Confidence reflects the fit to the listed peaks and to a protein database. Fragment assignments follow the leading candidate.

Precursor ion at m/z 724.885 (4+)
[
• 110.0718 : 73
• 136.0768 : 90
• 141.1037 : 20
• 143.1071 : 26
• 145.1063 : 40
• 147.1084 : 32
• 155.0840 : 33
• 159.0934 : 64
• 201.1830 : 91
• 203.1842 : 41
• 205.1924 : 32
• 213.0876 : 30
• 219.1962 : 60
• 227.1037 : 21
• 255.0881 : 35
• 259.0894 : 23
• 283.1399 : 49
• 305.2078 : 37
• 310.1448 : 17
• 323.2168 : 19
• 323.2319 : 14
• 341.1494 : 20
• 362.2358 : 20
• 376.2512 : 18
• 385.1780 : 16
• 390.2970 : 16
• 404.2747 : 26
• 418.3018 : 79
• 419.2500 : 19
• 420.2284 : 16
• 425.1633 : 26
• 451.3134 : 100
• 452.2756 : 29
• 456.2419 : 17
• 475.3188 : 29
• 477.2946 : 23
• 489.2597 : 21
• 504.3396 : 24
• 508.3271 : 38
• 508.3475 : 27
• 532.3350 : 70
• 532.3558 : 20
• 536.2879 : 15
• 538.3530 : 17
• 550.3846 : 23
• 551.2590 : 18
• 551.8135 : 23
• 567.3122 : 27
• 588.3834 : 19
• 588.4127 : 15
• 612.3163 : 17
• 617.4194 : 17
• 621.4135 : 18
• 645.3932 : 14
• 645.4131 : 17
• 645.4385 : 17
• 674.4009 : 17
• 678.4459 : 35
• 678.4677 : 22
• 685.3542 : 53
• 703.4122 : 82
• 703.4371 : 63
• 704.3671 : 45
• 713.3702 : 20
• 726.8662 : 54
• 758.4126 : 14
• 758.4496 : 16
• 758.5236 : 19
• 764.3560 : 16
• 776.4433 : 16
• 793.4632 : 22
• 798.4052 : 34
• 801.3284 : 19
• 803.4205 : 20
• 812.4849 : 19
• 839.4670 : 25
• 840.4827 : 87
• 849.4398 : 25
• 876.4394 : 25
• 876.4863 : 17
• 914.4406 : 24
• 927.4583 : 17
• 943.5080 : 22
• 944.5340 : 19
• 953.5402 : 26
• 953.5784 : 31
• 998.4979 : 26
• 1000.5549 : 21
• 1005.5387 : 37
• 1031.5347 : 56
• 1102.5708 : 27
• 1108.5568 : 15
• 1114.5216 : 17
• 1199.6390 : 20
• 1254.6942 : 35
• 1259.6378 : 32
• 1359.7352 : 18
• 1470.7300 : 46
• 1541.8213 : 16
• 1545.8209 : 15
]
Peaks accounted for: y1 = 451.31, y2 = 508.35, y3 = 621.41, y4 = 678.45, y5 = 793.46, y7 = 1005.54, y8++ = 551.81, y9 = 1199.64, b1 = 362.24, b2 = 475.32, b3 = 588.41, b4 = 703.44, b5 = 840.48, b6 = 953.58, b6++ = 477.29, b8 = 1254.69, b9++ = 685.35, b10 = 1470.73, b13++ = 849.44, y5-NH3 = 776.44, y21-NH3++ = 1259.64, b10-H2O++ = 726.87, immonium H = 110.07, immonium W = 159.09
Possible peptides:
1) [+304.2054]-GLLDHLWDDTVAGPPPDN[+0.9840]GLGK[+304.2054] (0.99)
Calculated monoisotopic mass: 2895.5228 Da
Explained intensity: 31%
Protein's organism: Arachis hypogaea
Neutral mass: 2895.511 Da
Stretches of unproven order: W7-D8, V11-G13, P16-D17

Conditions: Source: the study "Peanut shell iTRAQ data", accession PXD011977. The sample originates from Arachis hypogaea. Conditions of this sample: run type: fraction series; material: shell; extract: high-pH reversed-phase peptide fraction; itraq channels: mixed treatment conditions. Digestion: trypsin. The mass spectrometer used for acquisition was TripleTOF 5600.